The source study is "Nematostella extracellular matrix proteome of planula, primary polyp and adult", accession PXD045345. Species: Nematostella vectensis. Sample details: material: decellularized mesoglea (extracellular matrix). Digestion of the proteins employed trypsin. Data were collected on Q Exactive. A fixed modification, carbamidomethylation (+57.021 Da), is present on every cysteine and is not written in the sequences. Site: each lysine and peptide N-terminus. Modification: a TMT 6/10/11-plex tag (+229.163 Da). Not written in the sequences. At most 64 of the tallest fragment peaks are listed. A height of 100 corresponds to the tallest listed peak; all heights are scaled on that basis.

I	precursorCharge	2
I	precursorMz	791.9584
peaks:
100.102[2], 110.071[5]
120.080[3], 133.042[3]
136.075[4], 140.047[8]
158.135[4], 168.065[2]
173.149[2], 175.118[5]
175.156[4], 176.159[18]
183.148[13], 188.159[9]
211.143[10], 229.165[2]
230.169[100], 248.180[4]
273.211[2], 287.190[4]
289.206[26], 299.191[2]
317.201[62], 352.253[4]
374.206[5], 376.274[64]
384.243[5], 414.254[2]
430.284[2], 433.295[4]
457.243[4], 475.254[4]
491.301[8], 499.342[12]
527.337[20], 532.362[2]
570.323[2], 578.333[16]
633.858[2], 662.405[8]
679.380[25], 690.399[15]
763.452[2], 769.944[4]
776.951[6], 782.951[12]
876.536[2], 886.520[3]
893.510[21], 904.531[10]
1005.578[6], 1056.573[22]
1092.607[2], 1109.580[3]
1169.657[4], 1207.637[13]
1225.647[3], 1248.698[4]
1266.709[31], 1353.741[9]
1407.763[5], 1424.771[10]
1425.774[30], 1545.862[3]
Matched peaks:
tag ion	230.17
y1	376.27
b1	317.20
y9	1266.71
a1	289.21
y4	679.38
y7	1056.57
y6	893.51
b3	527.34
y3	578.33
b4	690.40
int PI-CO	183.15
b9	1207.64
p-H2O 2+	782.95
a3	499.34
b6	904.53
int PI	211.14
y2	491.30
a4	662.41
b7	1005.58
int PIY	374.21
imm(Y)	136.08
int PIYT	475.25
y8	1169.66
y9-H2O	1248.70
b6-H2O	886.52
y9 2+	633.86
a6	876.54
b2	414.25
b8	1092.61
Peptide call: SPIYTLTSDK
Estimated probability: 99%
PTMs: only the fixed ones | Calculated monoisotopic mass: 1581.9020 Da | Precursor error: +0.2 ppm | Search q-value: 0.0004 | Protein's organism: Nematostella vectensis | Observed mass: 1581.902 Da